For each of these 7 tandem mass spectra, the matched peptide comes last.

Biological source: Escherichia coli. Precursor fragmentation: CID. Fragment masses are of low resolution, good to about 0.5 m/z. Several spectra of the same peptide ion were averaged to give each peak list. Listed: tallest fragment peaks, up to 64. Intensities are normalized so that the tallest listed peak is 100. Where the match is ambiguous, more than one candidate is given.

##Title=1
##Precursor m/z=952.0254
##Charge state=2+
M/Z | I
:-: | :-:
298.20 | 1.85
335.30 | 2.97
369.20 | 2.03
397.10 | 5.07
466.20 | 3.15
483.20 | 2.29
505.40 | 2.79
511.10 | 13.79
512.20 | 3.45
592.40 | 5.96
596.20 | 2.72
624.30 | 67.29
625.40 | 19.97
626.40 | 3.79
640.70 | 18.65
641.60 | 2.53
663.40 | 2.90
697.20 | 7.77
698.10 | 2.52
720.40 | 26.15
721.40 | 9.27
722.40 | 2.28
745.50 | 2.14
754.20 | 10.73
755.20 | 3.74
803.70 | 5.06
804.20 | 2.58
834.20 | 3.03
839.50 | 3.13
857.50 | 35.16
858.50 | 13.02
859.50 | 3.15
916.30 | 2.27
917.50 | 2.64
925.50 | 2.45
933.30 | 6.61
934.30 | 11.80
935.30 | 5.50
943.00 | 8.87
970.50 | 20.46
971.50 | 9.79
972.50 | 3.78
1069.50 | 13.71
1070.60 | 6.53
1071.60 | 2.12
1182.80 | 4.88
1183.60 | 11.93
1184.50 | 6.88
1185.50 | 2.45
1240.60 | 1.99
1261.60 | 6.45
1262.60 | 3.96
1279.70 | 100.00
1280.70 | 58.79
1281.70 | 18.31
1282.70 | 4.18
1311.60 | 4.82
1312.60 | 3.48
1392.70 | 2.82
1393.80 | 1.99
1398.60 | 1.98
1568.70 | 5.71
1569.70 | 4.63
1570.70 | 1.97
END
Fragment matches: y3 at 335.30; y5 at 505.40; y7 at 663.40; y8 at 720.40; y9 at 857.50; y10 at 970.50; y11 at 1069.50; y12 at 1182.80; y13 at 1279.70; y13 2+ at 640.70; y14 at 1392.70; y15 2+ at 754.20; y16 2+ at 803.70; b2 at 298.20; b3 at 397.10; b4 at 511.10; b5 at 624.30; b8 at 933.30; b10 at 1183.60; b11 at 1240.60; b12 at 1311.60; b13 at 1398.60; b15 at 1568.70; y9-H2O at 839.50; y13-H2O at 1261.60; b8-NH3 at 916.30; a3 at 369.20; a4 at 483.20; a5 at 596.20; precursor-H2O 2+ at 943.00; b4 13C at 512.20; b5 13C at 625.40; y9 13C at 858.50; y10 13C at 971.50; y11 13C at 1070.60; b10 13C at 1184.50; y13 13C at 1280.70; b12 13C at 1312.60; y14 13C at 1393.80; b15 13C at 1569.70
Best match: Q[-17.0265]WVNLPLVLHGASGLSTK [confident]
Elemental formula: C88H139N23O24
From protein: D-tagatose-1,6-bisphosphate aldolase subunit GatY (gatY, P0C8J6)

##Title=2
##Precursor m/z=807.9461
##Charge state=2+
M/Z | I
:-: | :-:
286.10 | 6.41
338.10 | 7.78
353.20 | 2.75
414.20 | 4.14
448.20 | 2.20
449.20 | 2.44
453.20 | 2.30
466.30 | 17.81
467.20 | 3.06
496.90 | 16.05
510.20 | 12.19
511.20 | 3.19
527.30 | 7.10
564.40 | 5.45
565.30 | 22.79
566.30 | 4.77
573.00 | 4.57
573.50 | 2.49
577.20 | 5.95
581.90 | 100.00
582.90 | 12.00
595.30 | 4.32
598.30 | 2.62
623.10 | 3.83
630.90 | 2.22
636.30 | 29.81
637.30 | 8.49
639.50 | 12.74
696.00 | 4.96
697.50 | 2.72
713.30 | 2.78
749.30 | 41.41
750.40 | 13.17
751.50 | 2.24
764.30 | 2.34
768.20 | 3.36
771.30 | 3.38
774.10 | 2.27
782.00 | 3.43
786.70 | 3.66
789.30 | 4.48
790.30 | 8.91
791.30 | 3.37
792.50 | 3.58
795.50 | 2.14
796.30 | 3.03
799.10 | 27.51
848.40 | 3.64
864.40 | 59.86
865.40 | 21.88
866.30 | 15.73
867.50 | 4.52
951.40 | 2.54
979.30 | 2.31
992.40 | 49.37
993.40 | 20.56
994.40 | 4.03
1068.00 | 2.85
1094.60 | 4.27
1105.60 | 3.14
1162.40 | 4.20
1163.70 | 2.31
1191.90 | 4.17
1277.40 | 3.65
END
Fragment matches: y3 at 466.30; y4 at 565.30; y5 at 636.30; y6 at 749.30; y7 at 864.40; y8 at 992.40; y8 2+ at 496.90; y9 at 1105.60; y10 2+ at 581.90; y12 2+ at 696.00; b4 at 453.20; b5 at 510.20; y3-H2O at 448.20; y3-NH3 at 449.20; b8-H2O at 848.40; a6 at 595.30; y11 2+ or b12 2+ at 639.50; precursor-H2O 2+ at 799.10; y3 13C at 467.20; b5 13C at 511.20; y4 13C at 566.30; y5 13C at 637.30; y6 13C at 750.40; y7 13C at 865.40; y8 13C at 993.40
Best match: Q[-17.0265]LIDGIKDLAVQYR [confident]
Elemental formula: C73H119N19O22
From protein: Adenylosuccinate lyase (purB, P0AB89)

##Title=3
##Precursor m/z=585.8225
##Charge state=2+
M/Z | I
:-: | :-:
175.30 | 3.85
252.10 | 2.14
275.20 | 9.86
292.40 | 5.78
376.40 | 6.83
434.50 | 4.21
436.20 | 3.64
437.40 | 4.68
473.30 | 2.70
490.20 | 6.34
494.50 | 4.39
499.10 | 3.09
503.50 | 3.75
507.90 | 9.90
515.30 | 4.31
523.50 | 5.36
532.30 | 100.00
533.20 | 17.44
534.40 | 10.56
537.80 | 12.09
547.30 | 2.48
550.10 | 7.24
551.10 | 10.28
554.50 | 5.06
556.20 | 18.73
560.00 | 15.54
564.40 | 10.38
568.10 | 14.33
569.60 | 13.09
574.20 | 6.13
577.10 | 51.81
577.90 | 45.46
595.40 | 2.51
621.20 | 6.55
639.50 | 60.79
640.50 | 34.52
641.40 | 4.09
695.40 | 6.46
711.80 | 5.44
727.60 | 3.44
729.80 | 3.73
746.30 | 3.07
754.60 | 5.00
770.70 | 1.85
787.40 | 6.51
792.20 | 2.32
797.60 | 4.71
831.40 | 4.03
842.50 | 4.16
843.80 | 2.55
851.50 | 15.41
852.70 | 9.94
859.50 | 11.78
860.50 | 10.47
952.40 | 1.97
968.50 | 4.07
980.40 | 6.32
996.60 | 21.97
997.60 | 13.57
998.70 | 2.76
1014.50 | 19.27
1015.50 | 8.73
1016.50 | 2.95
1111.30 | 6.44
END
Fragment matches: y1 at 175.30; y5 at 639.50; y6 at 754.60; y7 at 851.50; y8 at 1014.50; y8 2+ at 507.90; b4 at 532.30; b6 at 746.30; b7 at 859.50; b8 at 996.60; b4-NH3 at 515.30; b7-NH3 at 842.50; precursor-H2O 2+ at 577.10; b4 13C at 533.20; b8 13C at 997.60; y8 13C at 1015.50
Best match: RYPDLTLHR [confident]
Elemental formula: C52H83N17O14
From protein: Ribonuclease R (rnr, P21499)

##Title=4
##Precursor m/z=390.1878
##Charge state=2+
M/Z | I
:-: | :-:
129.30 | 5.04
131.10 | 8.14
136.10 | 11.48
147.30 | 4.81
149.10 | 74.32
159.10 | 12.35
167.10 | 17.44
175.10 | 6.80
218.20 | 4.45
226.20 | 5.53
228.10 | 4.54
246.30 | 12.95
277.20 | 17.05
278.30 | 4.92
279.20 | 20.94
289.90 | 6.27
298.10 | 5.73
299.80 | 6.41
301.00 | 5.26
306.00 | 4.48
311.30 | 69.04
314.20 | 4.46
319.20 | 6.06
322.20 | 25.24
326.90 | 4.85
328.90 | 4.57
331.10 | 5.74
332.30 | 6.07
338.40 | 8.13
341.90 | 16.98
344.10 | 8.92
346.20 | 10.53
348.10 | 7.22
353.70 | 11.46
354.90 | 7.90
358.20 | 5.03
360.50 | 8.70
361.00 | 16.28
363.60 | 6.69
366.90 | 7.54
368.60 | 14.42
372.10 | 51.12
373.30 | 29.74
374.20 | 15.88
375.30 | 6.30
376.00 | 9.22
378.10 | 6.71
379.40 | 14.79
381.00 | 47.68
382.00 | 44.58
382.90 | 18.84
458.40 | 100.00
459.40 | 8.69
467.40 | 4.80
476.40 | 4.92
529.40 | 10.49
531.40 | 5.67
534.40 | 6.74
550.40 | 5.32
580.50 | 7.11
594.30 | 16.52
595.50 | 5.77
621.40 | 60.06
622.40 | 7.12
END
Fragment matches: y1 at 175.10; y2 at 246.30; y4 at 458.40; y5 at 621.40; y5 2+ at 311.30; b2 at 159.10; b3 at 322.20; b5 at 534.40; a2 at 131.10; precursor-H2O 2+ at 381.00; immonium Y at 136.10; y4 13C at 459.40; y5 13C at 622.40
Best match: SAYPDAR [confident]
Elemental formula: C33H50N10O12
From protein: Bifunctional NAD(P)H-hydrate repair enzyme Nnr (nnr, P31806)

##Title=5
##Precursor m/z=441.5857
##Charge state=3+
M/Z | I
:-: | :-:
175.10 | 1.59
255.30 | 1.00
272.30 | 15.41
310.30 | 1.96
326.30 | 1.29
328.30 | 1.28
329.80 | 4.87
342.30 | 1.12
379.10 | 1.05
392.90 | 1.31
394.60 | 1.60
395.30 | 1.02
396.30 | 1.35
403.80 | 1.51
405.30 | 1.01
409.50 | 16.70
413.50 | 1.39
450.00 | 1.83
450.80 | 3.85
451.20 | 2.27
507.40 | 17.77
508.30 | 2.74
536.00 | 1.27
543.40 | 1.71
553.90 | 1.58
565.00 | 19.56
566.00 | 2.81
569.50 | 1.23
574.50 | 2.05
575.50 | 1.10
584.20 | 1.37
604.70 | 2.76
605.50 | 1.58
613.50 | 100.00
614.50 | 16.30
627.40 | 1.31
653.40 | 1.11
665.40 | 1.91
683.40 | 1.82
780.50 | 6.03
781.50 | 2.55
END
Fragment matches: y4 2+ at 272.30; y5 2+ at 329.80; y7 2+ at 450.80; y8 2+ at 507.40; y9 2+ at 565.00; y10 2+ at 613.50; y10 3+ at 409.50; b7 at 780.50; b7 13C at 781.50
Best match: PPDLIEDVLRR [confident]
Elemental formula: C58H99N17O18
From protein: T-protein (tyrA, P07023)

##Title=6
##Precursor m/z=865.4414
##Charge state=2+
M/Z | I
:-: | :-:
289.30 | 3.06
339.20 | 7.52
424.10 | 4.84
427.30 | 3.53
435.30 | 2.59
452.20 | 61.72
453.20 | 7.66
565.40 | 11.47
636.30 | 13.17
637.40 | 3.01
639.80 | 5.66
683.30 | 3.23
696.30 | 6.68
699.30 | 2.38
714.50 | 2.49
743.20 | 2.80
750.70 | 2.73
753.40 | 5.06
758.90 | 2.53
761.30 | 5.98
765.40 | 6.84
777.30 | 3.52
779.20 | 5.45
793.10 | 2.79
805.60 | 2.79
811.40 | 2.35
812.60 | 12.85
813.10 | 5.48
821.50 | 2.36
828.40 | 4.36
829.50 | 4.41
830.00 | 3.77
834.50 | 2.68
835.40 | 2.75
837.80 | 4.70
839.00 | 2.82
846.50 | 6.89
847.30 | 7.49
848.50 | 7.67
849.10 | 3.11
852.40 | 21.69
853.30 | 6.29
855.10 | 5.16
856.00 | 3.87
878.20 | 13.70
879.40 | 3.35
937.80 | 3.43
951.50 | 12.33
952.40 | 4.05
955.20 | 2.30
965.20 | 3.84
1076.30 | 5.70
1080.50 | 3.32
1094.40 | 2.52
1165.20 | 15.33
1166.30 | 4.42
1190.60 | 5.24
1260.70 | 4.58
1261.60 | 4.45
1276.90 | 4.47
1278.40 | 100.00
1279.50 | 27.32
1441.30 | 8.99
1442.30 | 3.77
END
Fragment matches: y2 at 289.30; y4 at 565.40; y5 at 636.30; y6 at 765.40; y7 at 852.40; y8 at 951.50; y9 at 1080.50; y11 at 1278.40; y12 2+ at 696.30; y13 2+ at 753.40; b3 at 339.20; b7 at 779.20; b8 at 878.20; b10 at 1094.40; y7-H2O at 834.50; y7-NH3 at 835.40; b7-H2O at 761.30; a4 at 424.10; y3 or b4 at 452.20; y5 13C at 637.40; y7 13C at 853.30; y8 13C at 952.40; y11 13C at 1279.50
Best match: Q[-17.0265]INLPTEVSEAIYNR [confident]
Elemental formula: C76H120N20O26
From protein: Modulator of FtsH protease HflC (hflC, P0ABC3)

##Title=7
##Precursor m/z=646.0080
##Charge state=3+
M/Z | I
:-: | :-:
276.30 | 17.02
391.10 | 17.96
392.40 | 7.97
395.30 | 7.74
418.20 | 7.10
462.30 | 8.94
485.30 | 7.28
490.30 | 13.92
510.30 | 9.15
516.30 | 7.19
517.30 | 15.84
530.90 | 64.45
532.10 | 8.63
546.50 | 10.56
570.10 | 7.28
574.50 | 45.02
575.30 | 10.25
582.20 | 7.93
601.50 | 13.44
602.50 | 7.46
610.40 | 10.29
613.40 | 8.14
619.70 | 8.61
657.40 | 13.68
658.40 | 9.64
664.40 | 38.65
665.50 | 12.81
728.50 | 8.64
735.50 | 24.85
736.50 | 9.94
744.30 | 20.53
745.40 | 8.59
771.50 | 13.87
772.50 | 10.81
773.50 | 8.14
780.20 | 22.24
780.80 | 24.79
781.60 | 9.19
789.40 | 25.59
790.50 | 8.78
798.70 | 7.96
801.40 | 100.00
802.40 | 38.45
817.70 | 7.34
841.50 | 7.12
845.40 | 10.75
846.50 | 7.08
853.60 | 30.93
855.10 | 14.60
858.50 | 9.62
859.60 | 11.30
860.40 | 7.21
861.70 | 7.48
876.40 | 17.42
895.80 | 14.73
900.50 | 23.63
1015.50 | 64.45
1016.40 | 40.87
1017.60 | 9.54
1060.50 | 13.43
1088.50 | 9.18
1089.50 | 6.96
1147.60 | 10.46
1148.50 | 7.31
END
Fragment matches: y4 at 418.20; y5 at 517.30; y6 at 664.40; y7 at 735.50; y10 at 1060.50; y10 2+ at 530.90; y11 at 1147.60; y11 2+ at 574.50; y15 2+ at 798.70; y16 2+ at 855.10; b7 at 789.40; b7 2+ at 395.30; b8 at 876.40; b10 at 1088.50; b11 2+ at 601.50; b15 2+ at 817.70; b7-H2O at 771.50; b8-H2O at 858.50; y6 13C at 665.50; y7 13C at 736.50; b7 13C at 790.50; b10 13C at 1089.50; y11 13C at 1148.50
Best match: NLLSM[+15.9949]TISPDLAFVDGVK [confident]
Elemental formula: C86H142N20O28S
From protein: High-affinity zinc uptake system membrane protein ZnuB (znuB, P39832)